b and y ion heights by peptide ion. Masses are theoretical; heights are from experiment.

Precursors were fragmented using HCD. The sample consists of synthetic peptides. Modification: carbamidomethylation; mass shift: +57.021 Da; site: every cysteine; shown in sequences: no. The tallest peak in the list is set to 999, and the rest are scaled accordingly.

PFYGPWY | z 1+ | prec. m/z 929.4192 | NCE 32
  245.13 <579> b2
  368.16 <290> y2
  408.19 <150> b3
  465.21 <999> y3
  522.23 <290> y4
  562.27 <80> b5
  685.30 <70> y5
  748.35 <70> b6

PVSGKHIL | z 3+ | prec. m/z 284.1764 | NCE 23
  132.10 <999> y1
  197.13 <490> b2
  245.19 <210> y2
  303.67 <619> b6++
  327.70 <739> y6++
  360.21 <280> b7++
  377.23 <430> y7++
  382.24 <90> y3
  469.28 <270> b5
  567.36 <280> y5
  606.34 <110> b6
  654.39 <779> y6

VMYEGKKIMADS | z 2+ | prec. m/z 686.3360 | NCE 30
  106.05 <50> y1
  221.08 <160> y2
  231.12 <689> b2
  292.11 <70> y3
  394.18 <130> b3
  423.15 <60> y4
  489.75 <90> y9++
  523.22 <90> b4
  536.24 <60> y5
  540.78 <50> b9++
  571.28 <999> y10++
  576.30 <60> b10++
  633.81 <559> b11++
  636.80 <769> y11++
  664.33 <190> y6
  708.34 <50> b6
  792.43 <110> y7
  836.43 <110> b7
  849.45 <430> y8
  949.52 <170> b8
  978.49 <310> y9
  1080.56 <120> b9
  1141.56 <659> y10
  1272.60 <50> y11

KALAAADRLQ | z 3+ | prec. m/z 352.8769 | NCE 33
  147.08 <210> y1
  200.14 <90> b2
  260.16 <120> y2
  301.67 <20> y5++
  313.22 <230> b3
  384.26 <859> b4
  399.24 <190> b8++
  416.26 <370> y3
  455.30 <460> b5
  526.33 <20> b6
  531.29 <999> y4
  602.33 <709> y5
  641.36 <20> b7
  673.36 <100> y6

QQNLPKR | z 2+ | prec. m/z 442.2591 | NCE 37
  175.12 <609> y1
  257.12 <30> b2
  303.21 <70> y2
  314.20 <10> y5++
  371.17 <10> b3
  400.27 <999> y3
  513.35 <160> y4
  627.39 <500> y5
  755.45 <70> y6